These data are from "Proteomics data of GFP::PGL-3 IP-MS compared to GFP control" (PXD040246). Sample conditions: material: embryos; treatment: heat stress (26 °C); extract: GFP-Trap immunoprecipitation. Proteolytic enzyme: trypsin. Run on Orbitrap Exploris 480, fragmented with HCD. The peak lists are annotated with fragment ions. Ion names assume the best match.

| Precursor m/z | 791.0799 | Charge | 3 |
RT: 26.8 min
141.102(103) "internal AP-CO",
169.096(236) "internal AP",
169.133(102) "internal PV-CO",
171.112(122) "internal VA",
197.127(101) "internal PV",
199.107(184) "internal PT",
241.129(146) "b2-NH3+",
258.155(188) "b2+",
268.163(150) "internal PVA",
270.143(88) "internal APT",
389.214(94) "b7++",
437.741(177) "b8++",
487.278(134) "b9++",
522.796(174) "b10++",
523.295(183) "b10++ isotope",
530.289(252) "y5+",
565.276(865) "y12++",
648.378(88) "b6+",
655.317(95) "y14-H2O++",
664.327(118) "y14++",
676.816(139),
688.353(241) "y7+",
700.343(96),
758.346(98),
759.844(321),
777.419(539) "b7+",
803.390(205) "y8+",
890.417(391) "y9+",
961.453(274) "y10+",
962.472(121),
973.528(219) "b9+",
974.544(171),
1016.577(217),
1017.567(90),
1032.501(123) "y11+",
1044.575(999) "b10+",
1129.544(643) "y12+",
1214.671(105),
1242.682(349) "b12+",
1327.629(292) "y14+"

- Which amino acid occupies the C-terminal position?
  That is lysine (K).

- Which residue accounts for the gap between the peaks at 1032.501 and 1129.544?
  Gap 97.043: proline (P), residue mass 97.053.

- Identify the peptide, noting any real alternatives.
  TRPPPVEPVAPTPAASN(+0.98)GTPASQK
Estimated probability: 98%
Lower-ranked matches: nothing close